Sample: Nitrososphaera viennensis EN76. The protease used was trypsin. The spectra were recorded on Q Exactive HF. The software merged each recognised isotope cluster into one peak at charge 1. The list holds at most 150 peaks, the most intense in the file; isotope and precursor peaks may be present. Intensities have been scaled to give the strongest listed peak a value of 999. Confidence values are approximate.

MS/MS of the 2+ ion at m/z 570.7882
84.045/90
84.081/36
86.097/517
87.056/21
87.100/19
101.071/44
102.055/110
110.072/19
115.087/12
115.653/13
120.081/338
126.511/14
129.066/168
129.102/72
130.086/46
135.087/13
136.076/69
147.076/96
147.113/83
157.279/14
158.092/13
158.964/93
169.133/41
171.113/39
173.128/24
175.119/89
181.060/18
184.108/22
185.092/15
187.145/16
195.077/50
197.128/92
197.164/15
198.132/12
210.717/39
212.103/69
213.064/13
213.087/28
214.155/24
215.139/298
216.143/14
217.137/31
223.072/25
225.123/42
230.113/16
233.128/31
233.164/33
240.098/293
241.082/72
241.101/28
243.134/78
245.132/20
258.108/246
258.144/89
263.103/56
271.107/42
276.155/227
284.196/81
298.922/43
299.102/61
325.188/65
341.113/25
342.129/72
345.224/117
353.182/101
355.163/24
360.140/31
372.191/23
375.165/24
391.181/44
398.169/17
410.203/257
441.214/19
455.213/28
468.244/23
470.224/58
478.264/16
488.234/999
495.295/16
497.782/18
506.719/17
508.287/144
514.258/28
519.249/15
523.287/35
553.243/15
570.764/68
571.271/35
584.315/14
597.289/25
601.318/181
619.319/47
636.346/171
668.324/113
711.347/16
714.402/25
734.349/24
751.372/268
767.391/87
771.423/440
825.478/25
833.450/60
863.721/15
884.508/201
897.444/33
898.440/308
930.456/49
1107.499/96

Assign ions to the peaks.
84.05  immonium E-H2O
86.10  immonium L/I
87.10  immonium L/I iso1
101.07  immonium Q
102.06  a1
120.08  immonium F
136.08  immonium Y
158.09  y1-NH3
175.12  y1
215.14  a2
216.14  a2 iso1
225.12  b2-H2O
243.13  b2
345.22  y3
372.19  b3-H2O
441.21  y7-NH3++
508.29  y4
619.32  y5-NH3
636.35  y5
734.35  y6-NH3
751.37  y6
898.44  y7

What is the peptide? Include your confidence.
ELFDQYGIR, firm